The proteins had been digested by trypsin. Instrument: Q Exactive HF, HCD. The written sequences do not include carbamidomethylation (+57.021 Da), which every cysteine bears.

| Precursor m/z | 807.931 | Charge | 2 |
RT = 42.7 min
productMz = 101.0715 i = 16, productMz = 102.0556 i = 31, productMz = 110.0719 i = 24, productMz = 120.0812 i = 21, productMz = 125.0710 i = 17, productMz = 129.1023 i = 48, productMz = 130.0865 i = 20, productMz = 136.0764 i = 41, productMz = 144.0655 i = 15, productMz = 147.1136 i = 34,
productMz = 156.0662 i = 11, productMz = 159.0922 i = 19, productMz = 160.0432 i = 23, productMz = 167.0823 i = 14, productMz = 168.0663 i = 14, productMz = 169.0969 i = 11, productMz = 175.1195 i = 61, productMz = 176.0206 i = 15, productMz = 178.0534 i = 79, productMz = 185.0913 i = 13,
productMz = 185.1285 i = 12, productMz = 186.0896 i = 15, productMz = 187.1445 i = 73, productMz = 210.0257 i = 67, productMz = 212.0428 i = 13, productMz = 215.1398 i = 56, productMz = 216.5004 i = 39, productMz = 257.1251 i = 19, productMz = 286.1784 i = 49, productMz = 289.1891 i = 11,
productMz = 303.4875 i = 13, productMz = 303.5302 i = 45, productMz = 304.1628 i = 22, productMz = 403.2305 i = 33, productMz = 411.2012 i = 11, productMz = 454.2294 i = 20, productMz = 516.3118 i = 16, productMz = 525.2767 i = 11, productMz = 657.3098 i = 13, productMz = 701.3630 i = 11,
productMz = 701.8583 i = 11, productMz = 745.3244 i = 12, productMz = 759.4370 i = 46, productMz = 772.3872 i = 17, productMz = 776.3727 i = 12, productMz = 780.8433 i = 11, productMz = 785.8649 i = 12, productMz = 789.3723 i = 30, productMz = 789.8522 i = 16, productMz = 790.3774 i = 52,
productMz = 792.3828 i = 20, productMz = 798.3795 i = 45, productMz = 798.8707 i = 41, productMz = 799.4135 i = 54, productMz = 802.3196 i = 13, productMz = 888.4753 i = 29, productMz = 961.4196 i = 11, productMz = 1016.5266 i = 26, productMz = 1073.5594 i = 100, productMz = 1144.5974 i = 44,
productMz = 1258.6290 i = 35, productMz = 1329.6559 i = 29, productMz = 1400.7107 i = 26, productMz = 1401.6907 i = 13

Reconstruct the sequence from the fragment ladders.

The precursor's neutral mass is 1613.847 Da, given m/z 807.931 and charge 2+.

With water plus a proton (19.018) as the starting point, the y ladder from the C-terminus reads:
y1 175.1195: +156.1017 = R
y2 304.1628: +129.0433 = E
y3 403.2305: +99.0677 = V
y4 516.3118: +113.0813 = L/I
y 759.4370: +243.1252 = a gap (could be D + K, or R + S, in either order)
y 888.4753: +129.0383 = E
y 1016.5266: +128.0513 = Q
y 1073.5594: +57.0328 = G
y 1144.5974: +71.0380 = A
y 1258.6290: +114.0316 = N
y 1329.6559: +71.0269 = A
y 1400.7107: +71.0548 = A
Going from the last y ion to the whole peptide (MH+): 214.14 = a gap (could be L/I + T, in either order)

The b ladder begins at 1.007 (a proton) and is read from the N-terminus:
b2 215.1398: +214.1325 = a gap (could be L/I + T, in either order)
b3 286.1784: +71.0386 = A

Putting the steps together: <gap 214.1325>AANAGQE<gap 243.1252>LVER. This is not a full sequence. Mass does not tell L from I, so L stands for either.

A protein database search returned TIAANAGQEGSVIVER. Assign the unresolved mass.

TI weighs 214.132, for the gap of 214.1325.
GSV weighs 243.122, for the gap of 243.1252.
Its calculated mass is 1613.837 Da, and the precursor gives 1613.847.

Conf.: confident, 99%
Matched peaks: 101.0715 immonium Q; 102.0556 immonium E; 175.1195 y1; 185.1285 internal-IA; 186.0896 internal-AN; 187.1445 a2; 215.1398 b2; 257.1251 internal-AAN; 286.1784 b3; 304.1628 y2; 403.2305 y3; 454.2294 b5-NH3; 516.3118 y4; 525.2767 b6-NH3; 759.4370 y7; 799.4135 prec-NH3²⁺; 888.4753 y8; 1016.5266 y9; 1073.5594 y10; 1144.5974 y11; 1258.6290 y12; 1329.6559 y13; 1400.7107 y14